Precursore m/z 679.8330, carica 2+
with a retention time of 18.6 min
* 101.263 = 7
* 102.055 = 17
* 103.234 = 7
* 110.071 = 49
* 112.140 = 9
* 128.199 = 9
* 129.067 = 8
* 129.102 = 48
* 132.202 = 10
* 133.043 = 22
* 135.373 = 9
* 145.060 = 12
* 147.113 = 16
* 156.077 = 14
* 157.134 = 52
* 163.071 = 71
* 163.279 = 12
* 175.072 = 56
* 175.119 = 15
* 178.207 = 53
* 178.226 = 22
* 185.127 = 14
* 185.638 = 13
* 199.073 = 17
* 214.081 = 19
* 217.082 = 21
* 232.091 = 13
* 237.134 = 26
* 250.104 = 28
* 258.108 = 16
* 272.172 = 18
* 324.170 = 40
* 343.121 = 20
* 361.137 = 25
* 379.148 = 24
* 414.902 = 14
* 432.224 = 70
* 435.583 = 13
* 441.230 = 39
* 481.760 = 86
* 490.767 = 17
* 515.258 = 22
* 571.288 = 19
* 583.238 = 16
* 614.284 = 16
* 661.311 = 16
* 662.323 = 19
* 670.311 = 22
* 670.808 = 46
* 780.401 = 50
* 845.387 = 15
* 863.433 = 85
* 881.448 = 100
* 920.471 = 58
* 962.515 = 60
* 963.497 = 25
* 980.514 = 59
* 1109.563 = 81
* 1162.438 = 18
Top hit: VHIQSSQTVESSG [very high]
PTMs: none
Elemental formula: C55H91N17O23
Calculated monoisotopic mass: 1357.6474 Da
Share of listed intensity explained: 58%
Bond coverage: 6 of 12
Peptide ends: one end was not made by the enzyme
Order not fixed by the main ion series: V1-H2, I3-Q7, S12-G13
Fragment matches: 881.45 -> b8 | 481.76 -> b9-H2O 2+ | 863.43 -> b8-H2O | 1109.56 -> b10 | 163.07 -> y2 | 432.22 -> b8-H2O 2+ | 962.52 -> b9-H2O | 980.51 -> b9 | 175.07 -> int SS | 780.40 -> b7 | 110.07 -> imm(H) | 441.23 -> b8 2+ | 250.10 -> y3 | 237.13 -> b2 | 963.50 -> b9-NH3 | 361.14 -> y4-H2O | 379.15 -> y4 | 217.08 -> int ES | 199.07 -> int ES-H2O | 102.06 -> imm(E) | 490.77 -> b9 2+ | 232.09 -> y3-H2O | 145.06 -> y2-H2O

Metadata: Conditions of this sample: run type: standard; material: synthetic tryptic peptide pool. Spectra were acquired by HCD fragmentation; the instrument was Orbitrap Fusion ETD. Material: synthetic peptides.